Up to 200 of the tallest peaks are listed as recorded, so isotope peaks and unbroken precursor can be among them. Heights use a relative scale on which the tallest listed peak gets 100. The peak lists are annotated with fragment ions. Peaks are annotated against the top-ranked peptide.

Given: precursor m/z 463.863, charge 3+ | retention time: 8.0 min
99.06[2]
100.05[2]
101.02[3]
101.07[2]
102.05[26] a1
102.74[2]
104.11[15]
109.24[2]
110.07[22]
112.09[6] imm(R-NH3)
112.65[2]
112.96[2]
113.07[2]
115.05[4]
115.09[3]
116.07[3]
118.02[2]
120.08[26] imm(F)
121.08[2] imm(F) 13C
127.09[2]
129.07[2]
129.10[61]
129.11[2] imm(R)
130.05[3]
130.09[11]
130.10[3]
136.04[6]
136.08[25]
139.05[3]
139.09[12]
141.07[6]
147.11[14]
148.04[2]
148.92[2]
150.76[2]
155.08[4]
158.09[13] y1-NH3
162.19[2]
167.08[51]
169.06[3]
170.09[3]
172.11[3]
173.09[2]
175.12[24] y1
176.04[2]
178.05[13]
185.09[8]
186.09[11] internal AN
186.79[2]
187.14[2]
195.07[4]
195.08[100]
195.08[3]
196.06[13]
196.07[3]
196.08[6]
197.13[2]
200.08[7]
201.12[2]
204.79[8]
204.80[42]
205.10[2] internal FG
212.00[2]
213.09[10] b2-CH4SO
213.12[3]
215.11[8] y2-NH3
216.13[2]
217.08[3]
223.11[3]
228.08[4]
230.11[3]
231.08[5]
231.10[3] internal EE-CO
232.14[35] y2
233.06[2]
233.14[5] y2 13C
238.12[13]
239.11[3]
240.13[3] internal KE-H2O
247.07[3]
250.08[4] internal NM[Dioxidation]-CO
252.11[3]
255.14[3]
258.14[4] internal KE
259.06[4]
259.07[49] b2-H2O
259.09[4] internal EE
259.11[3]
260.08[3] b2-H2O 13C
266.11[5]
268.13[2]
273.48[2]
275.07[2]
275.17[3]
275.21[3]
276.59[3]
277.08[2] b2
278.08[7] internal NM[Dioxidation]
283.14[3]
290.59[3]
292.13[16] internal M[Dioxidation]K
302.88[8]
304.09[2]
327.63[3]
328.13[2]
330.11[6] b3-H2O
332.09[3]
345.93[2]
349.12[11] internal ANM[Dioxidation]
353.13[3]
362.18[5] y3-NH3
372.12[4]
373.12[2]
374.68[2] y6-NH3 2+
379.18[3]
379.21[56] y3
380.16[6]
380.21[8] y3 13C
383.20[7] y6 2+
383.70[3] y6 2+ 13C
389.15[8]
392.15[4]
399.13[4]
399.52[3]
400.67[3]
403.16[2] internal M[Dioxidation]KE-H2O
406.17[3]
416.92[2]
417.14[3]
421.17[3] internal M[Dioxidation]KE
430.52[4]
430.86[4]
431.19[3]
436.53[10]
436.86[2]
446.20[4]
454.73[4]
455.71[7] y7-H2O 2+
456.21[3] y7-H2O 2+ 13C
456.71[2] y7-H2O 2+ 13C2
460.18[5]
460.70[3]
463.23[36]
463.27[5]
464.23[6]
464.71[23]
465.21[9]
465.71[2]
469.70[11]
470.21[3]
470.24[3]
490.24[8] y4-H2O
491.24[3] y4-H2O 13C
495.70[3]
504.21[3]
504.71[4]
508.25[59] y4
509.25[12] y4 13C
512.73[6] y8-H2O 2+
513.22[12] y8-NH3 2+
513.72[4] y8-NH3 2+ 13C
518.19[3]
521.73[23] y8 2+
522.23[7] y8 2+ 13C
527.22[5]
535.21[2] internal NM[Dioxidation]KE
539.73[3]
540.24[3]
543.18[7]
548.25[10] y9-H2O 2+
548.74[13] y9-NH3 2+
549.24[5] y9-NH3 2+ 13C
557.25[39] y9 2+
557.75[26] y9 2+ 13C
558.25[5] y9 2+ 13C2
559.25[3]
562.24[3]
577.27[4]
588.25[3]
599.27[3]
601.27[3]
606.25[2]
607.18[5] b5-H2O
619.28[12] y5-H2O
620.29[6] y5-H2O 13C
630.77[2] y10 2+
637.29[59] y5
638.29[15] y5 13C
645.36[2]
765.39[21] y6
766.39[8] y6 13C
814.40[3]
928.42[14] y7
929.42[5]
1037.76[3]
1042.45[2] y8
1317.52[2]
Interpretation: EM[Oxidation]ANM[Dioxidation]KEEFGR (prob. 0.90)
Modified residues: oxidation on M2 and dioxidation on M5; Chemical formula: C55H88N16O22S2; Intensity explained: 47%; Cleavages seen: 10 of 10; Protein: Myosin-6 (Myh6, Q02566); Order not shown by the fragments: none

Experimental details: The biological material was derived from Mus musculus. Sample details: genotype: wild type; treatment: anti-MCCA antibody pull-down. The proteins underwent trypsin digestion. The instrument was Q Exactive, and the fragmentation method was HCD.